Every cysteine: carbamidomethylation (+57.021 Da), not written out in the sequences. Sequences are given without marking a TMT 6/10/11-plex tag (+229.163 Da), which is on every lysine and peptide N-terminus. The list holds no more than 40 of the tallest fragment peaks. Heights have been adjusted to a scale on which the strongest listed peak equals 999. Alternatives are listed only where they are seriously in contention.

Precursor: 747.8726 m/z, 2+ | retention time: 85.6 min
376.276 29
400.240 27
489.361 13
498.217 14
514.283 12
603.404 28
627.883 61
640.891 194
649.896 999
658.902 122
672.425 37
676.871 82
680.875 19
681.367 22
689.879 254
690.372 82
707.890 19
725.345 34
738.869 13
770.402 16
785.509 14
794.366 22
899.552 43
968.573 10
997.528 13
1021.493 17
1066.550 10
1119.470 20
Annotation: y1 = 376.276; y2 = 489.361; y3 = 603.404; y4 = 770.402; y6 = 997.528; b2 = 498.217; b4 = 725.345; b7 = 1119.470; y4-H3PO4 = 672.425; y5-H3PO4 = 785.509; y6-H3PO4 = 899.552; y7-H3PO4 = 1066.550; b2-H3PO4 = 400.240; b3-H3PO4 = 514.283; b5-H3PO4 = 794.366; b7-H3PO4 = 1021.493; precursor-H2O²⁺ = 738.869
Match: TS[Phospho]NIS[Phospho]NLK (probable, 95%)
PTMs: phosphorylation on S2 and phosphorylation on S5
Elemental formula: C52[13C]8H107N13[15N]2O24P2
Calculated monoisotopic mass: 1493.7298 Da
Precursor error: +0.6 ppm
Share of listed intensity explained: 16%
Backbone bonds with an ion: 5 of 7
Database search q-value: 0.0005
Protein: Major facilitator superfamily-related transporter, putative (PF3D7_0614300, C6KSY4)
Organism: Plasmodium falciparum
Measured neutral mass: 1493.731 Da

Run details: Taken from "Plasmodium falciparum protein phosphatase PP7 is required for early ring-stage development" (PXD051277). Sampled organism(s): Plasmodium falciparum 3D7. Sample conditions: strain: 3D7 DiCre PP7-HA:loxP; material: schizonts (saponin-lysed parasite pellet); medium: RPMI 1640 with Albumax II in human erythrocytes; extract: SMOAC phosphopeptide enrichment, basic reversed-phase fractionation; tmt channels: vehicle (DMSO) vs rapamycin-induced PP7 disruption, 5 each; fraction: fraction 4. Peptides were produced with trypsin as the protease. Instrument: Orbitrap Eclipse (fragmentation by CID).